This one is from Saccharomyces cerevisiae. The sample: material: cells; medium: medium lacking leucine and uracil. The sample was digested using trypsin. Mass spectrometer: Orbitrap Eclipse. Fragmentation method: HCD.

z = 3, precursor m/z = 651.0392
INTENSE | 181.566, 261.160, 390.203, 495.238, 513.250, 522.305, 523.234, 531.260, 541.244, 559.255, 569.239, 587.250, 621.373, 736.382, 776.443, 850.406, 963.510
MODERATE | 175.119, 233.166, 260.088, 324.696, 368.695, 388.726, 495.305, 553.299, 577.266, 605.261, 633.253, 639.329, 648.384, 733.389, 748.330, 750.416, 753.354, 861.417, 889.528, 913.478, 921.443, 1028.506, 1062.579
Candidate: HIAVGK[+42.0106]QIVNIPSFMVR
Reliability: good
Could also be: n/a
Mods: acetylation on K6
Calculated mass: 1950.0873 Da
Cleavages seen: 7 of 16
Measured neutral mass: 1950.096 Da
Residues the ladder does not order: H1-K6, N10-I11, S13-V16
Peak labels: y1 175.12, y5 639.33, y6 736.38, y6(2+) 368.70, y8 963.51, y9 1062.58, b6 648.38, b6(2+) 324.70, b7 776.44, b7(2+) 388.73, b8 889.53